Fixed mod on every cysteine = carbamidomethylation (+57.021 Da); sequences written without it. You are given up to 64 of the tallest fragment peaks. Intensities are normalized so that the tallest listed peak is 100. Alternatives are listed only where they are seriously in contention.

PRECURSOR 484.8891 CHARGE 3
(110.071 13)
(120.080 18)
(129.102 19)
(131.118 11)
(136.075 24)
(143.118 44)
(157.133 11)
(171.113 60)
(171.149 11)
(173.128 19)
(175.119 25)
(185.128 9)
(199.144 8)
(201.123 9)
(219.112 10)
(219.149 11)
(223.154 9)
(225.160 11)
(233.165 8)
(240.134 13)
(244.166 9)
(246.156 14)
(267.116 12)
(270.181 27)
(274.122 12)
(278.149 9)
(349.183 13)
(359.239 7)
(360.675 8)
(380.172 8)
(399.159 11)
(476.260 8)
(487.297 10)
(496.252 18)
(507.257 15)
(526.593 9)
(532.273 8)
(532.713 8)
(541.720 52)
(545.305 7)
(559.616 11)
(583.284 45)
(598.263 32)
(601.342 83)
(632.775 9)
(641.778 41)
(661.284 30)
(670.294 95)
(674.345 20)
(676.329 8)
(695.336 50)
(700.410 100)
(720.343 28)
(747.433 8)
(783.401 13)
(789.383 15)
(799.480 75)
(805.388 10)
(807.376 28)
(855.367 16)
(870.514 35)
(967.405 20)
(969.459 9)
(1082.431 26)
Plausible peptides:
* LGSLDCSHSFSSR	high, 99%
Mods: only the fixed ones | Mass error: -0.6 ppm | Explained intensity: 46% | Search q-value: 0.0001 | Protein: Trinucleotide repeat-containing gene 6A protein (TNRC6A, Q8NDV7) | Location: 1882-1894 | Organism: Homo sapiens | Observed mass: 1451.645 Da
Fragment assignments: 110.071 (Imm-H), 120.080 (Imm-F), 143.118 (a2), 171.113 (b2), 173.128 (int. SL-CO), 175.119 (y1), 201.123 (int. SL), 240.134 (b3-H2O), 349.183 (y3), 360.675 (y6++), 496.252 (y4), 532.713 (y9-H2O++), 541.720 (y9++), 583.284 (y5), 598.263 (y10++), 632.775 (y11-H2O++), 641.778 (y11++), 661.284 (y12-H2O++), 670.294 (y12++), 720.343 (y6), 807.376 (y7), 967.405 (y8), 1082.431 (y9)
Probably co-isolated: VAVVNQIAR (2+, m/z 485.30): 246.156 (y2), 270.181 (b3), 359.239 (y3), 487.297 (y4), 601.342 (y5), 700.410 (y6), 799.480 (y7), 870.514 (y8)

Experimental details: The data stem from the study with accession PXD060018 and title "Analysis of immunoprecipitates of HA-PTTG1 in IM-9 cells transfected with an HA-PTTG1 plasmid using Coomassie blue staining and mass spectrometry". Taxon: Homo sapiens. The protease here was trypsin. Acquisition details: instrument LTQ Orbitrap, fragmentation HCD.